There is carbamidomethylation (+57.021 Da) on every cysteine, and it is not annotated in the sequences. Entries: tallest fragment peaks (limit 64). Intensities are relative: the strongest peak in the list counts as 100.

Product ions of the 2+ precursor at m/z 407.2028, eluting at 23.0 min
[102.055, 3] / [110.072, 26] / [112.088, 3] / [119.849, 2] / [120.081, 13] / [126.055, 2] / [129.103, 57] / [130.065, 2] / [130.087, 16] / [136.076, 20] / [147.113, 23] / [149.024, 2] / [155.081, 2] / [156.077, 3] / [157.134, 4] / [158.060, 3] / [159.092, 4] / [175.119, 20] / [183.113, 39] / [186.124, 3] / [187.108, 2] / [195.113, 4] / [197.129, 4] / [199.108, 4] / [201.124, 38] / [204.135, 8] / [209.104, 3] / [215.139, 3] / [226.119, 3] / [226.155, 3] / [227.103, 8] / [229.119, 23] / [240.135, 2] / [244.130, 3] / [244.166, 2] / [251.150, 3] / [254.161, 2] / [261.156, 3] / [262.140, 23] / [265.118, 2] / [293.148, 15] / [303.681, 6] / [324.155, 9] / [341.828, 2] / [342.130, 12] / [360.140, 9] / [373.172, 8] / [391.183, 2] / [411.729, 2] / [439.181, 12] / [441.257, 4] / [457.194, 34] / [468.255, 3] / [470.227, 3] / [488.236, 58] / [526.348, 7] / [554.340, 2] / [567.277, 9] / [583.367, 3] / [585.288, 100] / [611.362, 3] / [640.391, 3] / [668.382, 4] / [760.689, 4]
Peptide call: LDPPEDK (secure)
Chemical formula: C35H56N8O14 | Protein's organism: Homo sapiens
Peak assignments: Imm-E at 102.055 | y1-H2O at 129.103 | y1-NH3 at 130.087 | y1 at 147.113 | internal-PP at 195.113 | internal-PE-CO at 199.108 | a2 at 201.124 | internal-PE at 227.103 | b2 at 229.119 | y2-H2O at 244.130 | y2 at 262.140 | y5^2 at 293.148 | internal-PPE at 324.155 | internal-PED at 342.130 | y3-H2O at 373.172 | y3 at 391.183 | internal-DPPE at 439.181 | y4-H2O at 470.227 | y4 at 488.236 | y5-H2O at 567.277 | y5 at 585.288

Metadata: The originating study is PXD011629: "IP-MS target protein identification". Sample details: material: SDS-PAGE gel band of immunoprecipitate; treatment: immunoprecipitation with monoclonal antibody; extract: antibody pull-down, in-gel digest. Protease: trypsin. The spectra were recorded with HCD fragmentation.